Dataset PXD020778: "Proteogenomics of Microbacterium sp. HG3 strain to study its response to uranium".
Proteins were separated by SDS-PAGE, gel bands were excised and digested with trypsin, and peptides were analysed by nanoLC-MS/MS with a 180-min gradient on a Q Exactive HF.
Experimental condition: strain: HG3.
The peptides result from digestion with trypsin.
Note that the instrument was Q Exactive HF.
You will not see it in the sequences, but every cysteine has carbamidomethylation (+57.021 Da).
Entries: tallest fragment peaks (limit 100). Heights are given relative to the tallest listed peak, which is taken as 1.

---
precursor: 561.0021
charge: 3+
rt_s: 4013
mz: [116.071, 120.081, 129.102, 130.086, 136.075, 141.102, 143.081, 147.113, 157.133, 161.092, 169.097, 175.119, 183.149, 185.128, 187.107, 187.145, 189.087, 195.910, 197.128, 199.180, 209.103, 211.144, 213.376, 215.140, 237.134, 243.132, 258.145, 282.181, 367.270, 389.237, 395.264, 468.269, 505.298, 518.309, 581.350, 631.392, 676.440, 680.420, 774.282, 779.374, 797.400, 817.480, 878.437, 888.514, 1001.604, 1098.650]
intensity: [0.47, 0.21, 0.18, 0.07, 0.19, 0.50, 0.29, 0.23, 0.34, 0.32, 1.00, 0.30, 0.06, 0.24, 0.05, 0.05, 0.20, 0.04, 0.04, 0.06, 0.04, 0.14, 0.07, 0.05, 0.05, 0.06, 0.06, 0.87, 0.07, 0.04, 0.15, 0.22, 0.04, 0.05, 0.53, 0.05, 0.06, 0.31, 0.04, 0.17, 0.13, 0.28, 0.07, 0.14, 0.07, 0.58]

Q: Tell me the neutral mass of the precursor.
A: Computed: 1679.984 Da. Method: (m/z − 1.00728) × 3.

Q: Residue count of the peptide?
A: Peptide length = 16 residues.

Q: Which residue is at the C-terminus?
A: R = arginine.

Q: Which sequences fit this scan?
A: STPALLPLAHVIGVHR, 0.98

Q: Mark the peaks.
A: 161.092 is a2, 175.119 is y1, 189.087 is b2, 258.145 is a3, 282.181 is internal-PAL, 395.264 is internal-PALL, 468.269 is y4, 518.309 is internal-PLAHV, 581.350 is y5, 631.392 is internal-PLAHVI, 680.420 is y6, 817.480 is y7, 888.514 is y8, 1001.604 is y9, 1098.650 is y10

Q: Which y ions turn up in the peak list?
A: y1, y4, y5, y6, y7, y8, y9 and y10.

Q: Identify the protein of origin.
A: Cyclic pyranopterin monophosphate synthase (moaC, A0A4Y3QIX9, Microbacterium testaceum), residues 67 to 82.

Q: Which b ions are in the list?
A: b2.

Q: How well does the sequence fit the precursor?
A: Theory gives m/z 561.0018; the error is then +0.6 ppm.